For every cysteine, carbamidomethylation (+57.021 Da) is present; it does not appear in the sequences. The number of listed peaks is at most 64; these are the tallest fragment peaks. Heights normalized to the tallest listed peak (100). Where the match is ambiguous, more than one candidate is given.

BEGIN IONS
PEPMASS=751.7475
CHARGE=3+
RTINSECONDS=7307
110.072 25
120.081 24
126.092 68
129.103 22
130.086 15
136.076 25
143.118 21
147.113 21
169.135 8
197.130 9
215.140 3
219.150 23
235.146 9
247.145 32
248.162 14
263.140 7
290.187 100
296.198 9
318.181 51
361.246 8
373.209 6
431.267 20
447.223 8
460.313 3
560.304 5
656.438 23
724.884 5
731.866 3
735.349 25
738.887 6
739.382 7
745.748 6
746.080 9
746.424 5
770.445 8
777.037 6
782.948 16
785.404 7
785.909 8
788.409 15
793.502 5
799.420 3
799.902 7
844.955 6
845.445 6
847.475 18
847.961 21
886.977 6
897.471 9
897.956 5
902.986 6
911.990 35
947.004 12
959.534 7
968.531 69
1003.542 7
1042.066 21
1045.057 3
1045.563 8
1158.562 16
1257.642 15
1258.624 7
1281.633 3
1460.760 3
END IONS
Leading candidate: [+42.0106]-KFLEEATRVSQEHPVVLTK (prob. 0.55); else K[+42.0106]FLEEATRVSQEHPVVLTK (prob. 0.45)
Too few site-determining ions to place the modification firmly.
Peaks accounted for, taking the likeliest candidate: a2 290.19, y17²⁺ 968.53, b2 318.18, y16²⁺ 911.99, Imm-H 110.07, Imm-F 120.08, y6 656.44, y1-H2O 129.10, a1 143.12, y1 147.11, y18²⁺ 1042.07, b3 431.27, y15²⁺ 847.48, y14²⁺ 782.95, y1-NH3 130.09, y2 248.16, b16²⁺ 947.00, b15²⁺ 897.47, prec-NH3³⁺ 746.08, int PV 197.13, int PVV 296.20, int PV-CO 169.14, y3 361.25, b18-NH3²⁺ 1045.56, y17-H2O²⁺ 959.53, b17²⁺ 1003.54, y16-H2O²⁺ 902.99, prec-H2O³⁺ 745.75, b4 560.30, y7 793.50, int LT 215.14, b18-H2O²⁺ 1045.06, y4 460.31, b12 1460.76

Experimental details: The sample material stems from Homo sapiens. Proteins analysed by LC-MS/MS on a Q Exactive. Experimental condition: method: Q Exactive, LC-MS/MS. The proteins underwent trypsin digestion. MS2 fragmentation method: HCD.